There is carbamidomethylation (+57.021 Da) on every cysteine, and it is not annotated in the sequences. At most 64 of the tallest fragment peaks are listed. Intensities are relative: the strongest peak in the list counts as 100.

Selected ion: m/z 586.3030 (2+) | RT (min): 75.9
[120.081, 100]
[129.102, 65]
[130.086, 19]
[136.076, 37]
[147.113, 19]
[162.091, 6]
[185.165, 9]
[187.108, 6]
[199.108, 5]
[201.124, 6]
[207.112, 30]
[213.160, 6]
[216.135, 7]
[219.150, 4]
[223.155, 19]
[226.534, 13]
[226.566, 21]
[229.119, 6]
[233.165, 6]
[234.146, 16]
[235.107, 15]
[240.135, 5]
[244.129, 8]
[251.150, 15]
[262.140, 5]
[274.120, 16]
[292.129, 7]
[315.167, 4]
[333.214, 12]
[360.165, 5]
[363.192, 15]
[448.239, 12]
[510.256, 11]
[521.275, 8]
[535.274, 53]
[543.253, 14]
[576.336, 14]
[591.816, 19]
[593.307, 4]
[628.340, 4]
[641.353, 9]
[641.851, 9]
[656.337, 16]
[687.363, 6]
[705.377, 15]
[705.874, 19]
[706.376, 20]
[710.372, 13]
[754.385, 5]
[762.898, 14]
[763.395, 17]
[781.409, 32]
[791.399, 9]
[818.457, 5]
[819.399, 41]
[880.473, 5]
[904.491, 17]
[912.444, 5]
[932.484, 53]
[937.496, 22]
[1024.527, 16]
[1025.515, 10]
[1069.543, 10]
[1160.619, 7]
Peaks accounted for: imm F 120.081, y1-H2O 129.102, y1-NH3 130.086, y1 147.113, a2 207.112, b2 235.107, y2-H2O 244.129, y2 262.140, b3-H2O 274.120, b3 292.129, int SGVA 315.167, y3 363.192, y4 510.256, y6 710.372, y7-H2O 763.395, y7 781.409, b8-H2O 791.399, y8 880.473, y9 937.496, y10 1024.527
Matches:
  FSGVASLFTDK (very strong)
Modified residues: none | Elemental formula: C54H82N12O17 | Precursor mass error: -0.5 ppm | Share of listed intensity explained: 42% | Bonds covered: 9 of 10 | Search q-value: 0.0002 | Protein: L-lysine 2,3-aminomutase (Ferpe_0541, H9UAY6) | Observed mass: 1170.591 Da | Stretches of unproven order: S6-L7

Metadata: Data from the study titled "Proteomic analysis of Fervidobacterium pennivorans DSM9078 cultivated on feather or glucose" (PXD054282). Origin (species): Fervidobacterium pennivorans DSM 9078. Recorded for this sample: strain: DSM 9078; genome: CP003260. Proteins were proteolysed with trypsin. Recorded on Orbitrap Exploris 480.